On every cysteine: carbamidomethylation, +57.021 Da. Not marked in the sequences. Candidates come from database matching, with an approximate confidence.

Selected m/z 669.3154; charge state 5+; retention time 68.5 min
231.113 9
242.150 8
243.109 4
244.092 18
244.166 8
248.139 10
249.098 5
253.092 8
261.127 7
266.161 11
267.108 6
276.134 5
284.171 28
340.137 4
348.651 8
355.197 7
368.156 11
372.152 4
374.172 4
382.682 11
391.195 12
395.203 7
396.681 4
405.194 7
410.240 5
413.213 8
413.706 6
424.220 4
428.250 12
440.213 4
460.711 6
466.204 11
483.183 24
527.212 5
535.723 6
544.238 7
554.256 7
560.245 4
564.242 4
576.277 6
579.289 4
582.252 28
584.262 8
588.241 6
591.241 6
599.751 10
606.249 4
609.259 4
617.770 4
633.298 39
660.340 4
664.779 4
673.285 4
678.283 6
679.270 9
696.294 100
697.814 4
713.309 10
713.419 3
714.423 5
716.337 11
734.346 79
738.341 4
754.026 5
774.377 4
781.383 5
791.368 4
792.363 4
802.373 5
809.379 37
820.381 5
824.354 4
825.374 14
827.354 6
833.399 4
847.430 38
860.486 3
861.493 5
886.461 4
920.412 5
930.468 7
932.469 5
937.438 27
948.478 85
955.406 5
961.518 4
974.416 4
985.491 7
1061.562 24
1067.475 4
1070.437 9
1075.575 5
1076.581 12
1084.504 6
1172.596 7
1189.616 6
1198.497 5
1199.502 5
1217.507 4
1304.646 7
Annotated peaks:
- b6, 696.294
- y8, 948.478
- y6, 734.346
- y5, 633.298
- y7, 847.430
- b7, 809.379
- y2, 284.171
- b5, 582.252
- b8, 937.438
- b4, 483.183
- y9, 1061.562
- internal-EN, 244.092
- b14-H2O(2+), 825.374
- y2-H2O, 266.161
- internal-HDVN, 466.204
- b3, 368.156
- y6-H2O, 716.337
- internal-QF-CO, 248.139
- internal-PEKNDE, 713.309
- b6-NH3, 679.270
- b6(2+), 348.651
- internal-IQ, 242.150
- y3, 413.213
- internal-HD, 253.092
- b7(2+), 405.194
- internal-PEK, 355.197
- y3-H2O, 395.203
- y8-H2O, 930.468
- a5, 554.256
- y11, 1304.646
- y10-NH3, 1172.596
- internal-EH, 267.108
- y10, 1189.616
- y4, 576.277
- b8-NH3(2+), 460.711
- b6-H2O, 678.283
- b9, 1084.504
- b8-NH3, 920.412
- internal-QF, 276.134
- internal-EH-H2O, 249.098
- a7, 781.383
- internal-NQ, 243.109
- b5-H2O, 564.242
- b7-H2O, 791.368
- internal-FPE, 374.172
- y7(2+), 424.220
- internal-ENQ, 372.152
- b7-NH3(2+), 396.681
- b6-NH3(2+), 340.137
- b9-NH3, 1067.475
Best match: TEHDVNIQFPEKNDENQDQITITGYEHK (confidence 99%)
Modifications: none
Formula: C143H216N40O53
Monoisotopic mass: 3341.5436 Da
Intensity explained: 74%
Bond coverage: 17 of 27
Source protein: Vigilin (hdlbpa, A0A8C4IMB9)
Organism: Dicentrarchus labrax
Precursor neutral mass: 3341.541 Da
Order not fixed by the main ion series: T1-H3, P10-Q17, H27-K28
Probably co-isolated: IM(+15.99)NTFSVVPSPK (2+, m/z 668.35): y2 244.166, b2 261.127, y4 428.250, y7 713.419, y8 860.486, y10 1075.575

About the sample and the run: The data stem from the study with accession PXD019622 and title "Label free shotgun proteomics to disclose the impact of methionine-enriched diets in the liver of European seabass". This sample is of Dicentrarchus labrax origin. The sample: material: liver; time: 85 days of feeding. The peptides come from proteins digested with trypsin. Acquisition was done on Q Exactive.